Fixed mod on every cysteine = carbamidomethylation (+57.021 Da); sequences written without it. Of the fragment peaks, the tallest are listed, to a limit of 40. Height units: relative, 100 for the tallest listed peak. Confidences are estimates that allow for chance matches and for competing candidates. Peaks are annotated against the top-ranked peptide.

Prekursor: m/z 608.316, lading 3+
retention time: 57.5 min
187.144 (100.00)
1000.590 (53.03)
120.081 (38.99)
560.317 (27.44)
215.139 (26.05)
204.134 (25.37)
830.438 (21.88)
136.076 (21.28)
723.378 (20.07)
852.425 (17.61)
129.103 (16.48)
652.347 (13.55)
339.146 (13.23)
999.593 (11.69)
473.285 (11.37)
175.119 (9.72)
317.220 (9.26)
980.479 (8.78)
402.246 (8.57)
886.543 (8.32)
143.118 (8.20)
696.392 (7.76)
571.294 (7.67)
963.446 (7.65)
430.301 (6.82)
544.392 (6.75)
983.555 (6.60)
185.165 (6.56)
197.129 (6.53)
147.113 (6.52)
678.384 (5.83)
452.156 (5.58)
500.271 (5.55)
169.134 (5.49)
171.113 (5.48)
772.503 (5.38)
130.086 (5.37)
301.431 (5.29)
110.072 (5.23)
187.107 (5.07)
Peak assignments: {"120.081": "immonium F", "136.076": "immonium Y", "175.119": "y1", "402.246": "y3", "473.285": "y4", "500.271": "b4", "560.317": "y5", "678.384": "b6-H2O", "696.392": "b6", "723.378": "y6", "852.425": "y7", "963.446": "y8-NH3", "980.479": "y8"}
Candidates:
* EKLEPVFQEYSALNR (confidence 0.99)
Modifications: none
Elemental formula: C82H127N21O26
Bond coverage: 9 of 14
Source protein: Apolipoprotein A-Ia (apoa1a, O42363)
Protein positions: 137-151
Taxon: Danio rerio
Neutral mass: 1821.926 Da
Residues whose order the peaks leave open: E1-E4, P5-V6, L13-N14

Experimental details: The sample comes from Danio rerio. For digestion, trypsin was used. For these measurements the instrument was Q Exactive HF and fragmentation was done by HCD.